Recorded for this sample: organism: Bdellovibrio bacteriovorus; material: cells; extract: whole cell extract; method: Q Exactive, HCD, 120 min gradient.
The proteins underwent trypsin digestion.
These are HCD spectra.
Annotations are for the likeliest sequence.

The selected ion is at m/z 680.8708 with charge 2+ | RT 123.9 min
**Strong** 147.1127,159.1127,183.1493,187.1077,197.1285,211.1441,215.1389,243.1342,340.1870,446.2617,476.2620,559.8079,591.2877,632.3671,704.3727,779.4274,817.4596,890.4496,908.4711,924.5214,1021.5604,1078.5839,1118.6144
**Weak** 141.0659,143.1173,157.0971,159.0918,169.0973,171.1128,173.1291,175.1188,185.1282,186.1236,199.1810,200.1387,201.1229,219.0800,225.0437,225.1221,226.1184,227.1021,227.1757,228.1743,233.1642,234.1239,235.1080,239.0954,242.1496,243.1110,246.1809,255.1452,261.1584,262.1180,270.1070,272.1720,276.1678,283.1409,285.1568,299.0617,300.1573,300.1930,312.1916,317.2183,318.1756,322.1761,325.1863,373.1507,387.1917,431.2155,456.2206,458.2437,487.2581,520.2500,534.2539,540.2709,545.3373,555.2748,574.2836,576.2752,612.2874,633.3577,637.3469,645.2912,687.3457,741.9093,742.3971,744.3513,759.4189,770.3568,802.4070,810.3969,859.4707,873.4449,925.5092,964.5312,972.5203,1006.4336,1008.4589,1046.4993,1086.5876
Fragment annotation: 147.1127 -> y1+ | 246.1809 -> y2+ | 317.2183 -> y3+ | 446.2617 -> y4+ | 545.3373 -> y5+ | 632.3671 -> y6+ | 779.4274 -> y7+ | 908.4711 -> y8+ | 1021.5604 -> y9+ | 1118.6144 -> y10+ | 559.8079 -> y10++ | 243.1342 -> b2+ | 340.1870 -> b3+ | 300.1930 -> y3-NH3+ | 890.4496 -> y8-H2O+ | 225.1221 -> b2-H2O+ | 322.1761 -> b3-H2O+ | 215.1389 -> a2+ | 312.1916 -> a3+ | 143.1173 -> internal AV-CO | 159.1127 -> internal SV-CO | 169.0973 -> internal SV-H2O | 171.1128 -> internal AV | 183.1493 -> internal LP-CO | 187.1077 -> internal SV | 211.1441 -> internal LP | 235.1080 -> internal FS | 300.1573 -> internal VEA | 487.2581 -> internal PLEF | 574.2836 -> internal PLEFS
Proposed peptide: ELPLEFSVEAVK 99%
Modifications: none; Calculated monoisotopic mass: 1359.7286 Da; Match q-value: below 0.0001; Taxon: Bdellovibrio bacteriovorus